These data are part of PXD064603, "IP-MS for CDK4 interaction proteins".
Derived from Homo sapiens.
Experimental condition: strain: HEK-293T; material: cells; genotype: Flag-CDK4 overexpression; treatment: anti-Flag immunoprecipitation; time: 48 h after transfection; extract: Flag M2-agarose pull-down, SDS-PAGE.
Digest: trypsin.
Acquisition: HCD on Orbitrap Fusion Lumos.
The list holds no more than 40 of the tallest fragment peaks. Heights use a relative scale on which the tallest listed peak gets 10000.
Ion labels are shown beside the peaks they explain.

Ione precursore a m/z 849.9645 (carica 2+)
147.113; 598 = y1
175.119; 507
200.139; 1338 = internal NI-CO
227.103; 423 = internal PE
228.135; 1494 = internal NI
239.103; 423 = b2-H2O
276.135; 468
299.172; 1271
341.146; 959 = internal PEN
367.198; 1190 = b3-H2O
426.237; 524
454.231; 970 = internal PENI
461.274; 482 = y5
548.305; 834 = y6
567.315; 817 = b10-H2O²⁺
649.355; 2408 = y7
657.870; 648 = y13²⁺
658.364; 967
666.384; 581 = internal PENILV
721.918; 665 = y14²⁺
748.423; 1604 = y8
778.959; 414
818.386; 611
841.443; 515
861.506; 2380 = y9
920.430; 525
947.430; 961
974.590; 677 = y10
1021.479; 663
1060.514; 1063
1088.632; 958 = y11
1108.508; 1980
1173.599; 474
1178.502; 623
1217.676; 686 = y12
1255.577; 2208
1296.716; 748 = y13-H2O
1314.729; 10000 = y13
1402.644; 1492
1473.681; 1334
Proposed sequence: [Formyl]-DLKPENILVTSGGTVK
Confidence in the match: likely
Neutral mass: 1697.914 Da